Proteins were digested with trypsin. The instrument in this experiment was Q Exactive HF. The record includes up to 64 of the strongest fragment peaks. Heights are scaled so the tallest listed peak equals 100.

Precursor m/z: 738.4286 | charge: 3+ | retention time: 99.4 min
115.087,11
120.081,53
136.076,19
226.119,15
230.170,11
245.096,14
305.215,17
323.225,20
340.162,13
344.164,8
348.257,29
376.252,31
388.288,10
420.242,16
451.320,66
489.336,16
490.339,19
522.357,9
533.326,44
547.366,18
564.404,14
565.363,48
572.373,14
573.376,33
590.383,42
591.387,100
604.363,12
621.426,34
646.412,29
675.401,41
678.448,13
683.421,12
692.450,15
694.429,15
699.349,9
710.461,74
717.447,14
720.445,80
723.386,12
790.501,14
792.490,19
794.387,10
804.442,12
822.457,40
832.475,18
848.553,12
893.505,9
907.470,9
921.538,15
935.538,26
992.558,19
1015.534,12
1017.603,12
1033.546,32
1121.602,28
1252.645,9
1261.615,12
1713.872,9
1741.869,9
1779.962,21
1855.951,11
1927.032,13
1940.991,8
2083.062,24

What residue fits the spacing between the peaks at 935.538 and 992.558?
Here the gap is 57.020, a match for glycine (G) with its residue mass of 57.021.

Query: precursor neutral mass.
Neutral mass: 2212.264 Da; formula: (m/z − 1.00728) × 3.

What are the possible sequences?
[+304.2071]-STETVIGEMINLGLK[+304.2071], probability 0.99

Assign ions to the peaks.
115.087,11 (n/a)
120.081,53 (n/a)
136.076,19 (n/a)
226.119,15 (n/a)
230.170,11 (n/a)
245.096,14 (n/a)
305.215,17 (cleaved tag)
323.225,20 (n/a)
340.162,13 (n/a)
344.164,8 (n/a)
348.257,29 (n/a)
376.252,31 (n/a)
388.288,10 (n/a)
420.242,16 (n/a)
451.320,66 (y(1))
489.336,16 (n/a)
490.339,19 (n/a)
522.357,9 (n/a)
533.326,44 (n/a)
547.366,18 (n/a)
564.404,14 (y(2))
565.363,48 (n/a)
572.373,14 (n/a)
573.376,33 (n/a)
590.383,42 (n/a)
591.387,100 (n/a)
604.363,12 (n/a)
621.426,34 (y(3))
646.412,29 (n/a)
675.401,41 (n/a)
678.448,13 (n/a)
683.421,12 (n/a)
692.450,15 (n/a)
694.429,15 (n/a)
699.349,9 (n/a)
710.461,74 (n/a)
717.447,14 (n/a)
720.445,80 (n/a)
723.386,12 (b(4))
790.501,14 (n/a)
792.490,19 (n/a)
794.387,10 (n/a)
804.442,12 (b(5)-H2O)
822.457,40 (b(5))
832.475,18 (n/a)
848.553,12 (y(5))
893.505,9 (n/a)
907.470,9 (n/a)
921.538,15 (n/a)
935.538,26 (b(6))
992.558,19 (b(7))
1015.534,12 (n/a)
1017.603,12 (n/a)
1033.546,32 (n/a)
1121.602,28 (b(8))
1252.645,9 (b(9))
1261.615,12 (n/a)
1713.872,9 (n/a)
1741.869,9 (n/a)
1779.962,21 (n/a)
1855.951,11 (n/a)
1927.032,13 (n/a)
1940.991,8 (n/a)
2083.062,24 (n/a)

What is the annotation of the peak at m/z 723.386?
The peak at m/z 723.386 belongs to b(4), i.e. the first 4 residues (STET), charge 1+.

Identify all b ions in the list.
b4, b5, b6, b7, b8 and b9.

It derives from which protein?
Synemin (Synm, G3V9G5), residues 720 to 734 (shared; other genes: 1).